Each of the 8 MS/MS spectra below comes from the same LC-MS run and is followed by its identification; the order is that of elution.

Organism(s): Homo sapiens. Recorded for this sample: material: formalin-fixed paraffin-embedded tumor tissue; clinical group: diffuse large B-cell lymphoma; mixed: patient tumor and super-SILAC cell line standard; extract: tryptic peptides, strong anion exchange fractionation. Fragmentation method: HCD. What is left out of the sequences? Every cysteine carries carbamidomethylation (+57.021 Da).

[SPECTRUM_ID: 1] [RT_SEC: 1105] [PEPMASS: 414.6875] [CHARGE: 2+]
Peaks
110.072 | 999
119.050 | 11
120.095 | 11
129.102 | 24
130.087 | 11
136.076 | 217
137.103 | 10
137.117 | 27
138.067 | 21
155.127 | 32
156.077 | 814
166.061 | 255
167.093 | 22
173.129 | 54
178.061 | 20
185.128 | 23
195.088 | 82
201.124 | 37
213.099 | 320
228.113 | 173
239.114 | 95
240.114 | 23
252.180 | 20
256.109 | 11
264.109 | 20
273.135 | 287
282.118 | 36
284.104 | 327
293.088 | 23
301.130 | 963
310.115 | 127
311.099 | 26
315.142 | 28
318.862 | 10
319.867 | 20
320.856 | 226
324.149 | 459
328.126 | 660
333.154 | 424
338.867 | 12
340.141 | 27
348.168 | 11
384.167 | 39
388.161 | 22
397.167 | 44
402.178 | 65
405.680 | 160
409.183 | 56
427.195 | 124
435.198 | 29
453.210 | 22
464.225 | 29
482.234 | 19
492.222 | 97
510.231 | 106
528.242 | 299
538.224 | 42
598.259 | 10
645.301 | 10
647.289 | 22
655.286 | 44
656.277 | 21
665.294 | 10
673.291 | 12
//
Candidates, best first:
1) YHTVN[Deamidated]GH: very strong
Mods: deamidation on N5 | Theoretical neutral mass: 827.3562 Da
Ion assignments: 110.072 immonium H; 301.130 b2+; 156.077 y1+; 328.126 y3+; 324.149 y6-H2O++; 333.154 y6++; 213.099 y2+; 528.242 y5+; 273.135 a2+; 136.076 immonium Y; 405.680 precursor-H2O++; 310.115 y3-H2O+; 427.195 y4+; 510.231 y5-H2O+; 239.114 internal HT; 195.088 y2-H2O+; 402.178 b3+; 409.183 y4-H2O+; 173.129 internal TV-CO; 655.286 b6-H2O+; 384.167 b3-H2O+; 201.124 internal TV; 311.099 y3-NH3+; 647.289 y6-H2O+; 453.210 internal HTVN[Deamidated]; 138.067 y1-H2O+; 673.291 b6+; 256.109 y5-NH3++; 598.259 b5-H2O+; 665.294 y6+; 645.301 a6+

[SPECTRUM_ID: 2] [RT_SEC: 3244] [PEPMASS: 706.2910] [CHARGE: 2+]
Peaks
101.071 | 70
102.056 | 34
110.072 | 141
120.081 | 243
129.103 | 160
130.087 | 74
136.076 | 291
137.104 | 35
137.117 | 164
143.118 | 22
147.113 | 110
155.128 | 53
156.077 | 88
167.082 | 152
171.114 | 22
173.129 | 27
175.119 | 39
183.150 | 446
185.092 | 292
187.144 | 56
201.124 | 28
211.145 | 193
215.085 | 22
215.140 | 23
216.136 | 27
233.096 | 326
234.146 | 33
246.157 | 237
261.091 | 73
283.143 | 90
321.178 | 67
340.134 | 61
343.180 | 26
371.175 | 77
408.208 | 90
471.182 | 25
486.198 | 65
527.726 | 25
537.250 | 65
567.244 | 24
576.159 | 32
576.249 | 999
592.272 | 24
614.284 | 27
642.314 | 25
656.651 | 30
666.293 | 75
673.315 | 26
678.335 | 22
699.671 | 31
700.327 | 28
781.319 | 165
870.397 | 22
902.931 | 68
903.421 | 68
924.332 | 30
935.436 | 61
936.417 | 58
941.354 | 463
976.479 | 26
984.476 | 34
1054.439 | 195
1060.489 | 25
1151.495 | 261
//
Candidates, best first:
1) EMPLCDEESSSK: very strong
Mods: only the fixed ones | Theoretical neutral mass: 1410.5643 Da
Ion assignments: 576.249 y10++; 941.354 y8+; 183.150 internal PL-CO; 233.096 a2+; 1151.495 y10+; 1054.439 y9+; 211.145 internal PL; 781.319 y7+; 129.103 y1-H2O+; 147.113 y1+; 408.208 y4+; 371.175 internal PLC; 666.293 y6+; 130.087 y1-NH3+; 261.091 b2+; 321.178 y3+; 537.250 y5+; 340.134 b3-H2O+; 102.056 a1+; 234.146 y2+; 924.332 y8-NH3+; 216.136 y2-H2O+; 527.726 y9++; 471.182 y8++; 567.244 y10-H2O++

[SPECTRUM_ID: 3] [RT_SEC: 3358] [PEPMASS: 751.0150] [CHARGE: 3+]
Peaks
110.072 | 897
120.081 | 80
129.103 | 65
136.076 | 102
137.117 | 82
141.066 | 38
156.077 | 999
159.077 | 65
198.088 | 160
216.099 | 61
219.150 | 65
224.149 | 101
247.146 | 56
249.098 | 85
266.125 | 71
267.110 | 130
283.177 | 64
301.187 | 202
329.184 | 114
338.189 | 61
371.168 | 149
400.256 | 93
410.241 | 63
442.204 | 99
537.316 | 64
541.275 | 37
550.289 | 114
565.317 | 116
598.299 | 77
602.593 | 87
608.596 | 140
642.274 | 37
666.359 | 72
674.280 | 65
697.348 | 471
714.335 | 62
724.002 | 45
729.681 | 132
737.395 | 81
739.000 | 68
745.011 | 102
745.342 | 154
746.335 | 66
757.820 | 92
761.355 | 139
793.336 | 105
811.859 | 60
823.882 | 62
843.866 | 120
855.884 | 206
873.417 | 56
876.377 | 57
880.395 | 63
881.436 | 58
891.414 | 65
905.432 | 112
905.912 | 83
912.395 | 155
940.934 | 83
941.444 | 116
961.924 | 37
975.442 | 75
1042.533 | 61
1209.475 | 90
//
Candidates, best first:
1) GTGLVHTAPAHGM[Oxidation]EDYGVASQH: very strong
Mods: oxidation on M13 | Theoretical neutral mass: 2250.0124 Da
Ion assignments: 156.077 y1+; 110.072 immonium H; 855.884 b17++; 301.187 a4+; 198.088 b3-H2O+; 912.395 y17++; 745.342 precursor-NH3+++; 371.168 y3+; 761.355 y7+; 729.681 precursor-CH4SO+++; 267.110 y2-NH3+; 843.866 y16++; 565.317 b6+; 329.184 b4+; 550.289 b12++; 905.432 b18++; 793.336 y15++; 136.076 immonium Y; 745.011 precursor-H2O+++; 442.204 y4+; 757.820 y14++; 1209.475 y11+; 940.934 b19++; 737.395 b8+; 598.299 y6+; 975.442 b20-H2O++; 666.359 b7+; 266.125 y2-H2O+; 159.077 b2+; 537.316 a6+; 880.395 y17-CH4SO++; 410.241 b5-H2O+; 1042.533 b11+; 216.099 b3+; 876.377 y8+; 141.066 b2-H2O+; 541.275 y5+; 961.924 y18++

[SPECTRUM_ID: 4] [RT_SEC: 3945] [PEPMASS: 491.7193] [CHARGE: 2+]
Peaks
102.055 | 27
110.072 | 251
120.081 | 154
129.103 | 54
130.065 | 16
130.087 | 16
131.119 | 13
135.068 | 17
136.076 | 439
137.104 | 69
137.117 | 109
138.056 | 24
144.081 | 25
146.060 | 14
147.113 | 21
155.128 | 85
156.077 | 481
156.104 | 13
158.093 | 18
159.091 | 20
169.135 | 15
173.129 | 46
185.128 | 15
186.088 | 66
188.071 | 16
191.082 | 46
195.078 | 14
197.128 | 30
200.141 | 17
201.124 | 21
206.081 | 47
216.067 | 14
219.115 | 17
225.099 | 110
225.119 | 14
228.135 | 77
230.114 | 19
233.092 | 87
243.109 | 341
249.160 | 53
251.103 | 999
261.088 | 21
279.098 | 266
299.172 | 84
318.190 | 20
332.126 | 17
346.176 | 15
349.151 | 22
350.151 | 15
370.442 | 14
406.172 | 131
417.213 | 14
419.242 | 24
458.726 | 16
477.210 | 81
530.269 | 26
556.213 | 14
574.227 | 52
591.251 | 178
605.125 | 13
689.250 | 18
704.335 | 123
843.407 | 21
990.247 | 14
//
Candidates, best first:
1) DYINAYSH: very strong
Mods: none | Theoretical neutral mass: 981.4192 Da
Ion assignments: 251.103 a2+; 156.077 y1+; 136.076 immonium Y; 243.109 y2+; 279.098 b2+; 110.072 immonium H; 591.251 y5+; 406.172 y3+; 704.335 y6+; 225.099 y2-H2O+; 299.172 internal INA; 477.210 y4+; 228.135 internal IN; 186.088 internal NA; 574.227 y5-NH3+; 349.151 internal NAY; 261.088 b2-H2O+; 158.093 internal NA-CO; 200.141 internal IN-CO

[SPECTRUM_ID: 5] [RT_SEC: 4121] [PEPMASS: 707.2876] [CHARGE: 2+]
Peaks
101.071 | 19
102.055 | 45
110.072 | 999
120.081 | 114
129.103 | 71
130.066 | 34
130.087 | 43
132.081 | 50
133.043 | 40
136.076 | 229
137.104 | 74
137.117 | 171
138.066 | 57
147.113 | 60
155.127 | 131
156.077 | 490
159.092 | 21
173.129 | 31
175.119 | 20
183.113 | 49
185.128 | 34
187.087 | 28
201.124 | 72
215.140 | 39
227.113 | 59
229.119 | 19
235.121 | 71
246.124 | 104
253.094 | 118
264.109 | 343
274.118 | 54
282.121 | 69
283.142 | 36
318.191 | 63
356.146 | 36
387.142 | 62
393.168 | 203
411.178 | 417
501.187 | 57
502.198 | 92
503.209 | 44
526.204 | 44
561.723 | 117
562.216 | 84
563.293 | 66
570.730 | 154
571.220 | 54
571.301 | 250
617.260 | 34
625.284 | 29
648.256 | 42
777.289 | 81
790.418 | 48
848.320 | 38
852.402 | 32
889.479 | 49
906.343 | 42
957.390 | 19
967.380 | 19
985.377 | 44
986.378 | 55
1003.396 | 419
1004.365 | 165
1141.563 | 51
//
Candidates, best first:
1) SWHPEEFNCAH: very strong
Mods: only the fixed ones | Theoretical neutral mass: 1412.5568 Da
Ion assignments: 110.072 immonium H; 156.077 y1+; 1003.396 y8+; 411.178 b3+; 393.168 b3-H2O+; 570.730 y9++; 561.723 y9-H2O++; 120.081 immonium F; 246.124 a2+; 502.198 y8++; 562.216 y9-NH3++; 777.289 y6+; 235.121 internal HP; 387.142 y3+; 227.113 y2+; 501.187 y4+; 138.066 y1-H2O+; 986.378 y8-NH3+; 274.118 b2+; 102.055 immonium E; 985.377 y8-H2O+; 906.343 y7+; 648.256 y5+; 133.043 immonium C(cam); 356.146 internal PEE; 617.260 internal PEEFN; 159.092 immonium W

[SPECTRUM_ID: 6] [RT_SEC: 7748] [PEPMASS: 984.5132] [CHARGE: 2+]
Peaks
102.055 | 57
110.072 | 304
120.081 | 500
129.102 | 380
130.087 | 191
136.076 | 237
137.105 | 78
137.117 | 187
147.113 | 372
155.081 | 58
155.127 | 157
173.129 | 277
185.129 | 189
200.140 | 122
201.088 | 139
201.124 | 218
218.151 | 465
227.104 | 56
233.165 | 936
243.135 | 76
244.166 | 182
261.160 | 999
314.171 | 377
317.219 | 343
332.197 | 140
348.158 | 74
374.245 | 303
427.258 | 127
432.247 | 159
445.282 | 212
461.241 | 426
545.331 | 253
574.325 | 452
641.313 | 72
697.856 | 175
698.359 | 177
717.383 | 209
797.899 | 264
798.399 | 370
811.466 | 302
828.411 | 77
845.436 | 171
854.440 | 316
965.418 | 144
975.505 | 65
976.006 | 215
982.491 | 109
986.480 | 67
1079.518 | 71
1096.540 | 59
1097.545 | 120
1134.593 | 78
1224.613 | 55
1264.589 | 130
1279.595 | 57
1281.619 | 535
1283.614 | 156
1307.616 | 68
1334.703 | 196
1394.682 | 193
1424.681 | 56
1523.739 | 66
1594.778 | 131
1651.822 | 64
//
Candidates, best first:
1) FIIAEIGQNHQGDLDVAK: very strong
Mods: none | Theoretical neutral mass: 1967.0112 Da
Ion assignments: 261.160 b2+; 233.165 a2+; 1281.619 y12+; 120.081 immonium F; 218.151 y2+; 574.325 b5+; 129.102 y1-H2O+; 314.171 internal IAE; 147.113 y1+; 798.399 y15++ isotope; 317.219 y3+; 854.440 y16++; 110.072 immonium H; 374.245 b3+; 797.899 y15++; 545.331 y5+; 201.124 y2-NH3+; 976.006 precursor-NH3++; 445.282 b4+; 717.383 y7+; 130.087 y1-NH3+; 185.129 internal IA; 698.359 y13++ isotope; 697.856 y13++; 845.436 y8+; 432.247 y4+; 201.088 internal AE; 1594.778 y15+; 1264.589 y12-NH3+; 427.258 internal IIAE; 200.140 y2-H2O+; 982.491 y9+; 828.411 y8-NH3+; 243.135 internal EI; 641.313 y12++; 1079.518 y10-NH3+; 1523.739 y14+; 975.505 precursor-H2O++; 1651.822 b15+; 1096.540 y10+; 102.055 immonium E; 1224.613 y11+

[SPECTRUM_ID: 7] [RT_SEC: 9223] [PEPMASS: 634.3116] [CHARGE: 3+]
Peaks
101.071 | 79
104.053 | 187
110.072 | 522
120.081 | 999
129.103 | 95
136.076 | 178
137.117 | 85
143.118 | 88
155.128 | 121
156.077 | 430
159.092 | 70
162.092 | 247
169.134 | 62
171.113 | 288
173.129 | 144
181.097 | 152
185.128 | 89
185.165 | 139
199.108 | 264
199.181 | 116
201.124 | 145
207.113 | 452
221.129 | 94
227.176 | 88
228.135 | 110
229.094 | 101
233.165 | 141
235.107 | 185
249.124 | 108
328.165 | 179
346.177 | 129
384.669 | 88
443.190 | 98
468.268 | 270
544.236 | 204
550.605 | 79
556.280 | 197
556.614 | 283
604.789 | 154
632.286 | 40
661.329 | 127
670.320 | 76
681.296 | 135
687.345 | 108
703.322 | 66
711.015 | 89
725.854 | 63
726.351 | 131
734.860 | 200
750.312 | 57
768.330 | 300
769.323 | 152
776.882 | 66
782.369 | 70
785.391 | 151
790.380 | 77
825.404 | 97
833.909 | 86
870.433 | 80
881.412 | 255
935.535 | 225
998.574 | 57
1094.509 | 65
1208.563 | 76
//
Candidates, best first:
1) FSPTFINNVISHTGTEH: very strong
Mods: none | Theoretical neutral mass: 1899.9115 Da
Ion assignments: 120.081 immonium F; 110.072 immonium H; 207.113 a2+; 156.077 y1+; 768.330 y7+; 171.113 internal PT-CO; 556.614 y15+++ isotope; 199.108 internal PT; 881.412 y8+; 544.236 y5+; 734.860 y13++; 556.280 y15+++; 235.107 b2+; 328.165 internal NNV; 604.789 y11++; 181.097 internal PT-H2O; 785.391 y14++; 201.124 internal IS; 173.129 internal IS-CO; 681.296 y6+; 726.351 y13-NH3++; 346.177 internal PTF; 661.329 y12++; 228.135 internal IN; 687.345 internal PTFINN; 249.124 internal TF; 229.094 internal NN; 443.190 y4+; 825.404 y15-NH3++; 221.129 internal TF-CO; 384.669 y7++; 833.909 y15++; 790.380 b7-NH3+; 1208.563 y11+; 776.882 y14-NH3++; 1094.509 y10+; 725.854 y13-H2O++; 750.312 y7-H2O+

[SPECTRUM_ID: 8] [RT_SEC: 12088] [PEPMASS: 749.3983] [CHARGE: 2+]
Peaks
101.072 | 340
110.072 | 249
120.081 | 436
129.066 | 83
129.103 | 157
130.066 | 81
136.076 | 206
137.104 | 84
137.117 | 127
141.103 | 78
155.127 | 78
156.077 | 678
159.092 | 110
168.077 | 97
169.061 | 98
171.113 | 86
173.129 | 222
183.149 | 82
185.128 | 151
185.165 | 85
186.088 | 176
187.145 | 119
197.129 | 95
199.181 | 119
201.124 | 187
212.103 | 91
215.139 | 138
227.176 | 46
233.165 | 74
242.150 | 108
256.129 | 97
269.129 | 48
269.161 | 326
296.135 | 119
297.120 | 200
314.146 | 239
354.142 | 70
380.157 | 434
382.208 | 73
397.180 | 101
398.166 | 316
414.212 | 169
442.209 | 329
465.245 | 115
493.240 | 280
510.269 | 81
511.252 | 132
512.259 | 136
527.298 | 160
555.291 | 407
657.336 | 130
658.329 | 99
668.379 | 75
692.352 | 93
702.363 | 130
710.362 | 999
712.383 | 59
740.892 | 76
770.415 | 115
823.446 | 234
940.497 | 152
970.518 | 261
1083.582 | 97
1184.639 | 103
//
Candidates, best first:
1) QGQTLFIPTGWIH: very strong
Mods: none | Theoretical neutral mass: 1496.7776 Da
Ion assignments: 710.362 y6+; 156.077 y1+; 120.081 immonium F; 555.291 internal PTGWI; 101.072 a1+; 442.209 internal PTGW; 269.161 y2+; 398.166 b4-NH3+; 970.518 y8+; 110.072 immonium H; 314.146 b3+; 823.446 y7+; 297.120 b3-NH3+; 186.088 b2+; 215.139 internal TL; 512.259 y4+; 511.252 b5-NH3+; 657.336 b6-H2O+; 187.145 internal TL-CO; 296.135 b3-H2O+; 770.415 b7-H2O+; 159.092 immonium W; 1184.639 y10+; 397.180 b4-H2O+; 169.061 b2-NH3+; 168.077 b2-H2O+; 256.129 internal PTG; 197.129 internal TL-H2O; 692.352 y6-H2O+; 510.269 b5-H2O+